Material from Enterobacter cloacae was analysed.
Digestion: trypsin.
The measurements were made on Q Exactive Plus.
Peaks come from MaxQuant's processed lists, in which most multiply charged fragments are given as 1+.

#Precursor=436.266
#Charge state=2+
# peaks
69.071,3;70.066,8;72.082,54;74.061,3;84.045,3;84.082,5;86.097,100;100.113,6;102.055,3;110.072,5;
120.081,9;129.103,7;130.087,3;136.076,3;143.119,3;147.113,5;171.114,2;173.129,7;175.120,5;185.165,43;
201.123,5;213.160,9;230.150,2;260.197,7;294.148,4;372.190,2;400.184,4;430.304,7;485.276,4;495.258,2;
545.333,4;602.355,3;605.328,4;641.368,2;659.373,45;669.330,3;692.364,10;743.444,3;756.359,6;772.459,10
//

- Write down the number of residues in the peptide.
  The peptide has 9 residues.

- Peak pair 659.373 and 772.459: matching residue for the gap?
  The two peaks differ by 113.086; this matches leucine or isoleucine (L/I), residue mass 113.084.

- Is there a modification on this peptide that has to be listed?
  Yes, it bears deamidation on N5.

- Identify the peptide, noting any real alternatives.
  VLGGN(deam)GLLK - near certain

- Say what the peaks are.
  86.097: Imm-L/I; 72.082: Imm-V; 659.373: y7; 185.165: a2; 772.459: y8; 213.160: b2; 260.197: y2; 129.103: y1-H2O; 430.304: y4; 147.113: y1; 84.082: Imm-K-NH3; 545.333: y5; 143.119: internal LG-CO; 602.355: y6; 130.087: y1-NH3; 171.114: internal LG

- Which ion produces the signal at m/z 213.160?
  Peak at m/z 213.160, assigned b2: the first 2 residues (VL), charge 1+.